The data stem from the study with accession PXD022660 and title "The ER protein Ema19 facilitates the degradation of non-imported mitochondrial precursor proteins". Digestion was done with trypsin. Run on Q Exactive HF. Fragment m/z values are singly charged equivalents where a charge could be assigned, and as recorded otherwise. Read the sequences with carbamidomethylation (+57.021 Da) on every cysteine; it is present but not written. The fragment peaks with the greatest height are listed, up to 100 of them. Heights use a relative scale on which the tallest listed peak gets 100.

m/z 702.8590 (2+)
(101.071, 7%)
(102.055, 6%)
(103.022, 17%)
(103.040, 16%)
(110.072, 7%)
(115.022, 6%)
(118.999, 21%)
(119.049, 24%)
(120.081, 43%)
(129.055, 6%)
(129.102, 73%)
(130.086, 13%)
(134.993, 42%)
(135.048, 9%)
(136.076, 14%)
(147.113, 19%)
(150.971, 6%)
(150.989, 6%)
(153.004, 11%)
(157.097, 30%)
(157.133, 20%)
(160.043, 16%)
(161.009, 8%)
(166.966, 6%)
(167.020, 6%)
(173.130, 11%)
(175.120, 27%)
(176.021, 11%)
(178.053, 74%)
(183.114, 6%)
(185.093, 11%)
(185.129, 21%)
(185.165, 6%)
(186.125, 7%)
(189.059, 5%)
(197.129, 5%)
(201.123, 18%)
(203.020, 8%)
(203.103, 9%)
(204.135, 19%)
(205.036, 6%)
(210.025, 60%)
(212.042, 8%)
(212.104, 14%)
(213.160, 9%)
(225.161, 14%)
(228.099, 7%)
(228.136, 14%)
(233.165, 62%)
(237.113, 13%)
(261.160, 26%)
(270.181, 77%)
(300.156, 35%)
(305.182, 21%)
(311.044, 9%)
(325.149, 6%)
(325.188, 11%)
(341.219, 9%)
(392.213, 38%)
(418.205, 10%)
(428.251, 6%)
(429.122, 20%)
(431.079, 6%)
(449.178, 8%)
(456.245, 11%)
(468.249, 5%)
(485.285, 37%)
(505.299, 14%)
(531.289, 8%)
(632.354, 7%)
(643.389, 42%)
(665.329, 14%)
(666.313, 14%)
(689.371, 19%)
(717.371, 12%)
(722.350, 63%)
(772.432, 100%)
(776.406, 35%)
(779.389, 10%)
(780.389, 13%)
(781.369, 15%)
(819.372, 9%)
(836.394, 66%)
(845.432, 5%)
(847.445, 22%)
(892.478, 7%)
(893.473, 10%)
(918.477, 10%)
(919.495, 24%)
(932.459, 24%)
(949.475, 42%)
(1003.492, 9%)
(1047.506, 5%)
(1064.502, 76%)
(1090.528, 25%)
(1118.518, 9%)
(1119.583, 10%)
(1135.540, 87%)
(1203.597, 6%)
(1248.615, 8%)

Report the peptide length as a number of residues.
14 residues in total.

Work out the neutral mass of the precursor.
(m/z − 1.00728) × 2 = 1403.703 Da.

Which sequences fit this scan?
GVIADLNGCLSTGK - very high

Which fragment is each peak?
147.113 is y1+ | 204.135 is y2+ | 305.182 is y3+ | 392.213 is y4+ | 505.299 is y5+ | 665.329 is y6+ | 722.350 is y7+ | 836.394 is y8+ | 949.475 is y9+ | 1064.502 is y10+ | 1135.540 is y11+ | 1248.615 is y12+ | 157.097 is b2+ | 270.181 is b3+ | 341.219 is b4+ | 456.245 is b5+ | 130.086 is y1-NH3+ | 186.125 is y2-H2O+ | 819.372 is y8-NH3+ | 1118.518 is y11-NH3+ | 129.102 is a2+ | 428.251 is a5+ | 300.156 is int. IAD

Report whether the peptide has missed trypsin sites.
There are none.